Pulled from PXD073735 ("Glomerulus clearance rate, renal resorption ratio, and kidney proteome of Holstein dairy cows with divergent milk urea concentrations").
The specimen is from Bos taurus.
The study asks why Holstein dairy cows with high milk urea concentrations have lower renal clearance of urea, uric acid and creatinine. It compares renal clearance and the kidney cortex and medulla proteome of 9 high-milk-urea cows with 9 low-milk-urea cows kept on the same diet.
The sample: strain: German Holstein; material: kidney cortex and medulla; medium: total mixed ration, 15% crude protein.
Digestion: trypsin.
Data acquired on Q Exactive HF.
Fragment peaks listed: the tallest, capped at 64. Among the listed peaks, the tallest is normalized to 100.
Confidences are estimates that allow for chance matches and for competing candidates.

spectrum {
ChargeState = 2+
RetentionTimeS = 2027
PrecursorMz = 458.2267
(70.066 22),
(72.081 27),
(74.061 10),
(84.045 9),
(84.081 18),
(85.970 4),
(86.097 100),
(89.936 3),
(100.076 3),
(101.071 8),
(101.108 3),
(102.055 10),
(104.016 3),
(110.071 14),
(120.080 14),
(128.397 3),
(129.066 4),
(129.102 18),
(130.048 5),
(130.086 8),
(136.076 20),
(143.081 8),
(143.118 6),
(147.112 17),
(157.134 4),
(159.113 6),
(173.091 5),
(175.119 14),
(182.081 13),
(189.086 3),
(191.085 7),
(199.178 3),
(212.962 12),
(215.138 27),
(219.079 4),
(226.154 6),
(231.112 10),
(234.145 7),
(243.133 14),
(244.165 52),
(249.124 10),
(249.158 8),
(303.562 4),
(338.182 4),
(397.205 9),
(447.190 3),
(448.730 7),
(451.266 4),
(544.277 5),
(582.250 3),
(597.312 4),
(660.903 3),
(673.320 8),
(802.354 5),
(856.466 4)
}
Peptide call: LEEFYSK
Chance of being right: 99%
Modified residues: none; Formula: C43H62N8O14; Cleavages seen: 6 of 6; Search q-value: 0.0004; Protein: Dystonin (DST, A0AAA9SCC2); Organism: Bos taurus; Neutral mass: 914.439 Da; Order not fixed by the main ion series: none
Interpreted peaks:
mz,ion
84.045,imm(E-H2O)
84.081,imm(K-NH3)
86.097,imm(L/I)
101.108,imm(K)
102.055,imm(E)
120.080,imm(F)
129.102,y1-H2O+
130.086,y1-NH3+
136.076,imm(Y)
147.112,y1+
215.138,a2+
234.145,y2+
243.133,b2+
397.205,y3+
544.277,y4+
673.320,y5+
802.354,y6+